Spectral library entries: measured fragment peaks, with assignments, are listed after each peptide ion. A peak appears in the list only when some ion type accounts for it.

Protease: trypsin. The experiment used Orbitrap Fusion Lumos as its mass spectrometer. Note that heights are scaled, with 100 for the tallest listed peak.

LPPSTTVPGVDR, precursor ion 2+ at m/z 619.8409
175.12	14	y1
183.15	13	a2
201.12	4	int(TV)
211.14	8	b2
369.18	5	int(PGVD)
387.19	2	int(PSTT)
526.26	4	y5-17
543.29	19	y5
642.35	4	y6
743.40	6	y7
844.44	8	y8
931.47	15	y9
1028.52	100	y10
1107.57	4	y11-18
1125.58	75	y11
Chance of being right: 0.99

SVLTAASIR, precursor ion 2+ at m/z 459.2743
145.10	1	int(TA-28)
158.09	2	y1-17
159.11	89	a2
173.09	2	int(TA)
173.13	7	int(SI-28)
175.12	14	y1
187.11	38	b2
187.14	9	int(LT-28)
197.13	5	int(LT-18)
201.12	4	int(SI)
215.14	9	int(LT)
230.11	1	int(AAS)
271.18	5	y2-17
288.20	3	y2
300.19	4	b3
331.16	2	int(TAAS)
358.21	6	y3-17
375.24	7	y3
383.23	2	b4-18
429.25	3	y4-17
446.27	23	y4
500.28	2	y5-17
517.31	54	y5
600.34	3	y6-18
601.33	2	y6-17
618.36	96	y6
713.43	20	y7-18
731.44	100	y7
Chance of being right: 0.99

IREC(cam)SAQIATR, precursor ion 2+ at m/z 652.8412
158.09	14	y1-17
173.09	8	int(AT)
175.12	74	y1
253.17	33	b2-17
270.19	8	b2
276.16	10	y2
330.18	11	y3-17
347.20	8	y3
423.20	11	b7^2
460.29	11	y4
643.83	15	precursor-18^2
646.30	9	b5
659.38	17	y6
717.33	17	b6
746.41	30	y7
817.40	10	a7
845.39	68	b7
906.44	39	y8
930.48	27	a8
958.47	27	b8
1029.51	26	b9
1035.48	100	y9
1102.56	25	a10
1130.55	23	b10
1174.56	90	y10-17
1191.59	23	y10
Chance of being right: 0.99